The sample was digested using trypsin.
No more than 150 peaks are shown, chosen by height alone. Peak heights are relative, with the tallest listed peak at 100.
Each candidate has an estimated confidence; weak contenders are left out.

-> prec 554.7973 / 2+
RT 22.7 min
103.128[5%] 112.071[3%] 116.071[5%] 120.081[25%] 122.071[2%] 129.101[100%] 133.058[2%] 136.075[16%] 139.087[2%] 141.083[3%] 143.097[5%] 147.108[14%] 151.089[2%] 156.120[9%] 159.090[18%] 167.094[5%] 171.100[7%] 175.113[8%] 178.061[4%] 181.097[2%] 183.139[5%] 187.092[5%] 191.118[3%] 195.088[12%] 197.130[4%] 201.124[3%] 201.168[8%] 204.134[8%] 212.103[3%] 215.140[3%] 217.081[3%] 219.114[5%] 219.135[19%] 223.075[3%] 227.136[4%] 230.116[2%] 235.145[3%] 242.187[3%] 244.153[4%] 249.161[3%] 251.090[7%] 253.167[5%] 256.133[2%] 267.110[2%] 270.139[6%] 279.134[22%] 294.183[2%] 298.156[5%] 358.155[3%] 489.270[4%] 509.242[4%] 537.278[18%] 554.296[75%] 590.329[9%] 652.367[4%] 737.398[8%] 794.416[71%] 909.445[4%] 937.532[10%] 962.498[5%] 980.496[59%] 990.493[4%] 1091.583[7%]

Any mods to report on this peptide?
No, there is none to report.

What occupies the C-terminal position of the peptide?
It is arginine (R).

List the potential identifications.
KWGFTSLNR - 0.99

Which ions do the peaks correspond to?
[(794.416, "y7"), (980.496, "y8"), (120.081, "Imm-F"), (159.090, "Imm-W"), (590.329, "y5"), (737.398, "y6"), (298.156, "b2-NH3"), (962.498, "y8-H2O"), (489.270, "y4")]

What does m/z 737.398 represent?
Identity of m/z 737.398: y6 - the last 6 residues (FTSLNR), charge 1+.

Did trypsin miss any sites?
The missed-cleavage count is 1, with no cut after K1.

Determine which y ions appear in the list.
y4, y5, y6, y7 and y8.

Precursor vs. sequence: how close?
Theoretical m/z = 554.7985, thus error = -2.2 ppm.